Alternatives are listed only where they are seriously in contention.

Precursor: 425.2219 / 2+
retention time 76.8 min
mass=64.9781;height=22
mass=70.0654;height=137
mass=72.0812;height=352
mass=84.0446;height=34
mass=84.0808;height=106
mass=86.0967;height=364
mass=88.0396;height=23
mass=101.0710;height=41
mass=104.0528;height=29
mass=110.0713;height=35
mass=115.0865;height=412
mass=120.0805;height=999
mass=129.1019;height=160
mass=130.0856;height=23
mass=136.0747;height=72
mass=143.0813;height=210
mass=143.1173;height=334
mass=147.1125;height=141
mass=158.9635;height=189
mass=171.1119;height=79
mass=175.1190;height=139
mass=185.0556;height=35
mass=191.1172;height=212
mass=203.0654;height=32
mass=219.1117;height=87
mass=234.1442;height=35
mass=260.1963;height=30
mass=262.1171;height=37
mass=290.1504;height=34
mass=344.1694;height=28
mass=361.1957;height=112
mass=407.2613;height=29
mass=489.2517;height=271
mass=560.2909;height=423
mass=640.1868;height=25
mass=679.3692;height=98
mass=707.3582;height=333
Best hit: AAFAQWR [95%]
Modifications: none
Monoisotopic mass: 848.4293 Da
Precursor error: -0.1 ppm
Bond coverage: 4 of 6
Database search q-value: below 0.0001
Protein: Pore membrane protein of 33 kDa (POM33, Q12164)
Location: 227-233
Protein's organism: Saccharomyces cerevisiae
Precursor neutral mass: 848.429 Da
Fragment matches:
  175.1190 y1+
  361.1957 y2+
  560.2909 y4+
  707.3582 y5+
  143.0813 b2+
  290.1504 b3+
  489.2517 b5+
  344.1694 y2-NH3+
  115.0865 a2+
  191.1172 int. AF-CO
  219.1117 int. AF
  84.0446 immonium Q-NH3
  101.0710 immonium Q
  120.0805 immonium F

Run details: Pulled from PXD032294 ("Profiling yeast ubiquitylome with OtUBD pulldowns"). Species: Saccharomyces cerevisiae. Sample conditions: material: whole cell lysate, affinity pulldown eluate; medium: YPD; time: mid-exponential phase. Peptides were generated by digestion with trypsin. The mass spectrometer used for acquisition was Q Exactive.